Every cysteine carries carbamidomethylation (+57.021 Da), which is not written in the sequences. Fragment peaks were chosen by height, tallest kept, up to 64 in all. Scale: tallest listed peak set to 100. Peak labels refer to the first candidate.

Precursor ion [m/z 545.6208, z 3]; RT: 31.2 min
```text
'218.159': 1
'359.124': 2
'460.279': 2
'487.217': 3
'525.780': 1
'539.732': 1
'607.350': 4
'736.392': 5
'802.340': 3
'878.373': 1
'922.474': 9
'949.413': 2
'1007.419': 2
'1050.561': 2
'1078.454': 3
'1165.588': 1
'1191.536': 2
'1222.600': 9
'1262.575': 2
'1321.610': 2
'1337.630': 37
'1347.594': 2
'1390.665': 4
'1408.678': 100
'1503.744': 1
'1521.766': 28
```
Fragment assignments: 460.279 y4, 607.350 y5 +F, 736.392 y6 +E, 922.474 y7 +W, 1050.561 y8 +K, 525.780 y8(2+), 1165.588 y9 +D, 1222.600 y10 +G, 1337.630 y11 +N(deam), 1408.678 y12 +A, 1521.766 y13 +L, 1390.665 y12-18, 1503.744 y13-18
Putative peptide: LLAN(deam)GDKWEFEIAK, 0.95
Elemental formula: C76H115N17O23 | Calculated mass: 1633.8352 Da | Error: +3.3 ppm | Explained intensity: 89% | Backbone bonds with an ion: 10 of 13 | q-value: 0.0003 | Measured neutral mass: 1633.841 Da | Stretches of unproven order: E11-K14

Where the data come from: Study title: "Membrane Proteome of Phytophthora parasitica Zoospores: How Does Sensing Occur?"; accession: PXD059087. The biological material was derived from Phytophthora nicotianae. Sample details: material: zoospore flagella membrane fraction; time: zoospore stage; medium: V8 liquid medium, then 2% water agar for 7 days, zoospores released in water; extract: membrane-enriched (Mem-PER), SDS-PAGE gel band in-gel tryptic digest. Proteins were digested with trypsin. MS used: timsTOF Pro.